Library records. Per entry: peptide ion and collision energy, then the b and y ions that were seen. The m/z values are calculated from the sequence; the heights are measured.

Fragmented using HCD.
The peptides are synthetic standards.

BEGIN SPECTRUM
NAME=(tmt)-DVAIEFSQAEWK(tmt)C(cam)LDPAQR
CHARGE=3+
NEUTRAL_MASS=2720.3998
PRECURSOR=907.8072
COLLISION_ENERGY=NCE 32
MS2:
m/z=175.119, I=5 y1; m/z=345.197, I=6 b1; m/z=444.266, I=5 b2; m/z=471.267, I=100 y4;
m/z=515.303, I=7 b3; m/z=586.294, I=1 y5; m/z=628.387, I=7 b4; m/z=699.378, I=1 y6;
m/z=701.877, I=5 y9²⁺; m/z=757.429, I=7 b5; m/z=801.917, I=2 y11²⁺; m/z=859.409, I=1 y7;
m/z=904.498, I=3 b6; m/z=909.462, I=2 y13²⁺; m/z=932.006, I=5 b12²⁺; m/z=982.996, I=1 y14²⁺;
m/z=991.530, I=1 b7; m/z=1012.022, I=2 b13²⁺; m/z=1047.517, I=2 y15²⁺; m/z=1068.564, I=2 b14²⁺;
m/z=1119.588, I=1 b8; m/z=1126.077, I=55 b15²⁺; m/z=1139.578, I=3 y17²⁺; m/z=1189.112, I=1 y18²⁺;
m/z=1190.625, I=1 b9; m/z=1274.151, I=1 b18²⁺; m/z=1319.668, I=1 b10
END SPECTRUM

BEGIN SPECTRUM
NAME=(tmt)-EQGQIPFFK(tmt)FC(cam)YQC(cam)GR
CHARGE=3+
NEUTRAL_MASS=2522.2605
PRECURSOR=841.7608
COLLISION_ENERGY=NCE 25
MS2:
m/z=175.119, I=26 y1; m/z=232.140, I=8 y2; m/z=359.213, I=46 b1; m/z=392.171, I=11 y3;
m/z=487.271, I=22 b2; m/z=544.293, I=7 b3; m/z=672.351, I=54 b4; m/z=747.863, I=14 y9²⁺;
m/z=767.445, I=72 b9²⁺; m/z=785.435, I=99 b5; m/z=869.923, I=100 y11²⁺; m/z=920.995, I=20 b11²⁺;
m/z=990.392, I=29 y7; m/z=1002.526, I=25 b12²⁺; m/z=1019.005, I=33 y14²⁺; m/z=1029.557, I=18 b7;
m/z=1066.556, I=28 b13²⁺; m/z=1083.035, I=51 y15²⁺; m/z=1175.082, I=24 b15²⁺; m/z=1738.839, I=16 y11
END SPECTRUM

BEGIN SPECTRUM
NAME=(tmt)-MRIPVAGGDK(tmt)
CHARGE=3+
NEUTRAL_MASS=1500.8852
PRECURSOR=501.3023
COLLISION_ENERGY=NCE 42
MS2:
m/z=246.155, I=5 y2²⁺; m/z=259.160, I=74 b2²⁺; m/z=315.702, I=5 b3²⁺; m/z=361.211, I=16 b1;
m/z=364.228, I=27 b4²⁺; m/z=376.276, I=100 y1; m/z=413.762, I=15 b5²⁺; m/z=436.756, I=4 y7²⁺;
m/z=449.281, I=11 b6²⁺; m/z=477.791, I=7 b7²⁺; m/z=491.303, I=15 y2; m/z=506.302, I=4 b8²⁺;
m/z=517.312, I=20 b2; m/z=548.324, I=21 y3; m/z=563.816, I=41 b9²⁺; m/z=571.348, I=5 y9²⁺;
m/z=605.346, I=69 y4; m/z=630.396, I=5 b3; m/z=676.383, I=75 y5; m/z=727.449, I=2 b4;
m/z=775.451, I=11 y6; m/z=826.517, I=6 b5; m/z=872.504, I=20 y7; m/z=897.554, I=2 b6;
m/z=985.588, I=4 y8; m/z=1126.624, I=5 b9
END SPECTRUM

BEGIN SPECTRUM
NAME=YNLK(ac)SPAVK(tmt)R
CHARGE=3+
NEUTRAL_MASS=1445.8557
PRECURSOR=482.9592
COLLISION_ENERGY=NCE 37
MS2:
m/z=175.119, I=22 y1; m/z=278.114, I=38 b2; m/z=316.226, I=1 y3²⁺; m/z=351.745, I=2 y4²⁺;
m/z=391.198, I=5 b3; m/z=400.271, I=40 y5²⁺; m/z=443.787, I=98 y6²⁺; m/z=528.840, I=97 y7²⁺;
m/z=532.377, I=2 y2; m/z=585.382, I=100 y8²⁺; m/z=631.445, I=2 y3; m/z=642.404, I=52 y9²⁺;
m/z=702.482, I=2 y4; m/z=799.535, I=11 y5; m/z=886.567, I=11 y6; m/z=1056.673, I=3 y7
END SPECTRUM

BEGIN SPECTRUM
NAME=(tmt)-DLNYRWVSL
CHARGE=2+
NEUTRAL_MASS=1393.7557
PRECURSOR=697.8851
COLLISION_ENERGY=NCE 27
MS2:
m/z=132.102, I=4 y1; m/z=219.134, I=44 y2; m/z=318.202, I=4 y3; m/z=345.197, I=71 b1;
m/z=446.248, I=79 b5²⁺; m/z=458.281, I=15 b2; m/z=504.282, I=7 y4; m/z=525.790, I=19 y8²⁺;
m/z=539.288, I=26 b6²⁺; m/z=572.324, I=17 b3; m/z=588.822, I=100 b7²⁺; m/z=632.338, I=71 b8²⁺;
m/z=660.383, I=7 y5; m/z=735.387, I=13 b4; m/z=823.446, I=9 y6; m/z=891.489, I=4 b5;
m/z=937.489, I=13 y7; m/z=1050.573, I=30 y8
END SPECTRUM

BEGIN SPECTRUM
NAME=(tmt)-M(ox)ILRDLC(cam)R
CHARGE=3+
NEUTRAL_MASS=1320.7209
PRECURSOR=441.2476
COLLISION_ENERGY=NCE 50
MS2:
m/z=175.119, I=100 y1; m/z=335.150, I=34 y2; m/z=360.185, I=4 y5²⁺; m/z=377.206, I=19 b1;
m/z=416.727, I=6 y6²⁺; m/z=448.234, I=71 y3; m/z=473.269, I=5 y7²⁺; m/z=490.290, I=3 b2;
m/z=563.261, I=53 y4
END SPECTRUM

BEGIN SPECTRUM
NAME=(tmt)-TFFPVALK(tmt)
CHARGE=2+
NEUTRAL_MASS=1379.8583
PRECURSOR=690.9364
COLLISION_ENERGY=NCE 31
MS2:
m/z=331.218, I=25 b1; m/z=376.276, I=26 y1; m/z=378.763, I=1 y5²⁺; m/z=478.286, I=34 b2;
m/z=489.360, I=15 y2; m/z=560.397, I=18 y3; m/z=625.355, I=67 b3; m/z=659.465, I=6 y4;
m/z=722.407, I=2 b4; m/z=756.518, I=100 y5; m/z=821.476, I=12 b5; m/z=892.513, I=13 b6;
m/z=903.586, I=28 y6; m/z=1005.597, I=11 b7; m/z=1050.655, I=21 y7
END SPECTRUM

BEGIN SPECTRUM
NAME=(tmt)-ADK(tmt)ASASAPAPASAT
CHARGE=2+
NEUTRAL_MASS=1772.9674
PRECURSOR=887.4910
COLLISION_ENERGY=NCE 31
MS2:
m/z=120.066, I=1 y1; m/z=191.103, I=2 y2; m/z=278.135, I=4 y3; m/z=301.207, I=3 b1;
m/z=349.172, I=3 y4; m/z=416.234, I=12 b2; m/z=446.225, I=88 y5; m/z=517.262, I=3 y6;
m/z=545.319, I=15 b7²⁺; m/z=580.837, I=60 b8²⁺; m/z=614.314, I=24 y7; m/z=629.364, I=20 b9²⁺;
m/z=664.882, I=100 b10²⁺; m/z=685.352, I=4 y8; m/z=713.409, I=7 b11²⁺; m/z=748.927, I=38 b12²⁺;
m/z=773.492, I=3 b3; m/z=792.443, I=25 b13²⁺; m/z=827.962, I=13 b14²⁺; m/z=844.529, I=4 b4;
m/z=931.561, I=3 b5; m/z=1002.598, I=7 b6; m/z=1089.630, I=14 b7; m/z=1160.668, I=33 b8;
m/z=1257.720, I=3 b9; m/z=1328.757, I=28 b10; m/z=1358.748, I=1 y13
END SPECTRUM

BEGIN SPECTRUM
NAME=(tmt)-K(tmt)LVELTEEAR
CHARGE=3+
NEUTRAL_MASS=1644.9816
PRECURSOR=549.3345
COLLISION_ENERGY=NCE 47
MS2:
m/z=175.119, I=89 y1; m/z=246.156, I=100 y2; m/z=294.218, I=52 b1²⁺; m/z=350.760, I=43 b2²⁺;
m/z=375.199, I=20 y3; m/z=400.294, I=41 b3²⁺; m/z=464.815, I=90 b4²⁺; m/z=504.241, I=7 y4;
m/z=521.357, I=26 b5²⁺; m/z=571.881, I=9 b6²⁺; m/z=587.428, I=16 b1; m/z=605.289, I=12 y5;
m/z=636.402, I=3 b7²⁺; m/z=700.512, I=5 b2; m/z=718.373, I=16 y6; m/z=847.416, I=10 y7;
m/z=928.623, I=6 b4; m/z=946.484, I=6 y8; m/z=1059.568, I=10 y9
END SPECTRUM

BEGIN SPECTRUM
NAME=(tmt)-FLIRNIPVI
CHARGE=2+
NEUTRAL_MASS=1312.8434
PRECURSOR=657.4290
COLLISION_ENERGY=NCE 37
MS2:
m/z=132.102, I=5 y1; m/z=231.170, I=18 y2; m/z=328.223, I=68 y3; m/z=377.239, I=40 b1;
m/z=380.258, I=57 b4²⁺; m/z=437.279, I=100 b5²⁺; m/z=441.307, I=5 y4; m/z=490.323, I=46 b2;
m/z=493.821, I=61 b6²⁺; m/z=542.347, I=94 b7²⁺; m/z=591.882, I=72 b8²⁺; m/z=603.407, I=38 b3;
m/z=711.451, I=13 y6; m/z=759.508, I=6 b4; m/z=824.535, I=21 y7; m/z=873.551, I=16 b5;
m/z=937.619, I=29 y8; m/z=986.635, I=17 b6; m/z=1182.756, I=3 b8
END SPECTRUM

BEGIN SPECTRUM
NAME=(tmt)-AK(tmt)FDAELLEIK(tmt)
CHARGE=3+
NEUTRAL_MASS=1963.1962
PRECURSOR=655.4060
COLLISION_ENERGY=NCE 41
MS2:
m/z=301.207, I=7 b1; m/z=329.736, I=4 b2²⁺; m/z=376.276, I=55 y1; m/z=403.270, I=2 b3²⁺;
m/z=460.784, I=91 b4²⁺; m/z=489.360, I=41 y2; m/z=496.302, I=15 b5²⁺; m/z=560.824, I=100 b6²⁺;
m/z=617.366, I=44 b7²⁺; m/z=618.402, I=32 y3; m/z=658.465, I=2 b2; m/z=673.908, I=19 b8²⁺;
m/z=731.486, I=24 y4; m/z=738.429, I=18 b9²⁺; m/z=805.534, I=2 b3; m/z=844.570, I=9 y5;
m/z=920.561, I=11 b4; m/z=973.613, I=1 y6; m/z=991.598, I=5 b5; m/z=1044.650, I=11 y7;
m/z=1120.640, I=13 b6; m/z=1159.677, I=2 y8; m/z=1233.724, I=7 b7; m/z=1306.746, I=2 y9;
m/z=1346.808, I=2 b8; m/z=1475.851, I=4 b9
END SPECTRUM

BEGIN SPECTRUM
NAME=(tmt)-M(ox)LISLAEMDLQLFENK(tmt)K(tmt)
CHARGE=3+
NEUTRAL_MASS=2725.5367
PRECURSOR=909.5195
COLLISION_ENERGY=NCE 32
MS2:
m/z=376.276, I=38 y1; m/z=377.206, I=25 b1; m/z=424.292, I=25 y3²⁺; m/z=490.290, I=12 b2;
m/z=562.347, I=25 y5²⁺; m/z=603.374, I=25 b3; m/z=618.889, I=25 y6²⁺; m/z=682.919, I=25 y7²⁺;
m/z=739.461, I=100 y8²⁺; m/z=803.490, I=12 b5; m/z=847.577, I=25 y3; m/z=862.495, I=25 y10²⁺;
m/z=874.527, I=25 b6; m/z=927.016, I=25 y11²⁺; m/z=962.534, I=25 y12²⁺; m/z=976.619, I=25 y4;
m/z=1003.570, I=25 b7; m/z=1019.076, I=12 y13²⁺; m/z=1062.592, I=62 y14²⁺; m/z=1119.134, I=25 y15²⁺;
m/z=1123.688, I=50 y5; m/z=1175.676, I=25 y16²⁺; m/z=1176.141, I=25 b16²⁺; m/z=1236.772, I=25 y6;
m/z=1249.637, I=38 b9
END SPECTRUM

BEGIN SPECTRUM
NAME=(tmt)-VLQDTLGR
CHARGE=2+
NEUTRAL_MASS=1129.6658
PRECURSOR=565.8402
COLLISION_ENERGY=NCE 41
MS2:
m/z=175.119, I=56 y1; m/z=232.140, I=13 y2; m/z=329.239, I=59 b1; m/z=345.224, I=10 y3;
m/z=442.323, I=41 b2; m/z=446.272, I=100 y4; m/z=561.299, I=11 y5; m/z=570.381, I=26 b3;
m/z=685.408, I=87 b4; m/z=689.358, I=11 y6; m/z=786.456, I=28 b5; m/z=802.442, I=34 y7;
m/z=899.540, I=4 b6
END SPECTRUM

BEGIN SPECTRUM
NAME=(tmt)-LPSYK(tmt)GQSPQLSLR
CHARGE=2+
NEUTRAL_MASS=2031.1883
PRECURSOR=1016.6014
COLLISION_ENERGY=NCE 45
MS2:
m/z=175.119, I=69 y1; m/z=288.203, I=11 y2; m/z=343.254, I=100 b1; m/z=375.235, I=12 y3;
m/z=440.307, I=8 b2; m/z=488.319, I=13 y4; m/z=527.339, I=16 b3; m/z=616.378, I=3 y5;
m/z=616.874, I=2 b7²⁺; m/z=660.390, I=8 b8²⁺; m/z=690.402, I=8 b4; m/z=713.430, I=38 y6;
m/z=753.435, I=2 y11²⁺; m/z=772.945, I=2 b10²⁺; m/z=796.952, I=2 y12²⁺; m/z=800.462, I=14 y7;
m/z=845.478, I=7 y13²⁺; m/z=928.521, I=5 y8; m/z=985.543, I=22 y9; m/z=1232.740, I=2 b7;
m/z=1342.800, I=5 y10; m/z=1505.864, I=2 y11; m/z=1689.948, I=10 y13
END SPECTRUM